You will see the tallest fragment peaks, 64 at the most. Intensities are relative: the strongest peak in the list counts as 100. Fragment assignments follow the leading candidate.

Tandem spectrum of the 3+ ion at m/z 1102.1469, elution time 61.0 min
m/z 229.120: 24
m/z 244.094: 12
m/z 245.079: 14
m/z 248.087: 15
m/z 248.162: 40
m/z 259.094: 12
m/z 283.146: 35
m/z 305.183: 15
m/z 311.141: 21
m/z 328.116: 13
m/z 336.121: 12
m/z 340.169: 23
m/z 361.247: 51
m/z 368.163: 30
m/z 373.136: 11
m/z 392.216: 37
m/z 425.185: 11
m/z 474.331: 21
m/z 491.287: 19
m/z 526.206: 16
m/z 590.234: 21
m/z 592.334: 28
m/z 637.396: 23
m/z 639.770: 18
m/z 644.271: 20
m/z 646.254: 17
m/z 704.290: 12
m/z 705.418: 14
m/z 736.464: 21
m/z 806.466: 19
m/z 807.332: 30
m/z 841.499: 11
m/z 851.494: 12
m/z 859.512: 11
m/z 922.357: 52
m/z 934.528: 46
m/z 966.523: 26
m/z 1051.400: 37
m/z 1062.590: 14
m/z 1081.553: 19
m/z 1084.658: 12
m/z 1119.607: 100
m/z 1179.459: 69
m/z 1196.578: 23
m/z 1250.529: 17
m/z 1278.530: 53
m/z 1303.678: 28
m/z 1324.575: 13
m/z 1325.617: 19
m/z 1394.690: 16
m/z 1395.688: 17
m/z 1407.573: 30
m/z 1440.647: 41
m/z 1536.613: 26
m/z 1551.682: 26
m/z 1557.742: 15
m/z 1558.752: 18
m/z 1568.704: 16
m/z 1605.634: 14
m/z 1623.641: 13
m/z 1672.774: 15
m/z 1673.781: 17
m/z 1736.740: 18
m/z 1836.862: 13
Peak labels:
* 229.120 = VE internal
* 244.094 = QD internal
* 245.079 = DE internal
* 248.162 = y2
* 259.094 = EE internal
* 361.247 = y3
* 373.136 = QDE internal
* 474.331 = y4
* 491.287 = YILT internal
* 526.206 = b8^2+
* 590.234 = b9^2+
* 637.396 = y5
* 639.770 = b10^2+
* 644.271 = b5
* 704.290 = b11^2+
* 736.464 = y6
* 807.332 = b6
* 851.494 = y7
* 922.357 = b7
* 966.523 = y8
* 1051.400 = b8
* 1081.553 = y9
* 1179.459 = b9
* 1196.578 = y10
* 1250.529 = a10
* 1278.530 = b10
* 1325.617 = y11
* 1407.573 = b11
* 1440.647 = y12
* 1536.613 = b12
* 1551.682 = y13-NH3
* 1568.704 = y13
* 1605.634 = b13-H2O
* 1623.641 = b13
* 1736.740 = b14
First choice: RQDEDYDEQVEESLQDEDDN[Deamidated]DVYILTK [0.99]
Mods: deamidation on N20
Chemical formula: C137H206N34O61
Precursor neutral mass: 3303.419 Da
Order taken from the database: R1-D5, T26-K27

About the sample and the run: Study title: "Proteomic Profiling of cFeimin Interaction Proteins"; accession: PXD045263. In terms of species, the sample is from Homo sapiens. Protein cleavage by trypsin. Run on Orbitrap Fusion, fragmented with HCD.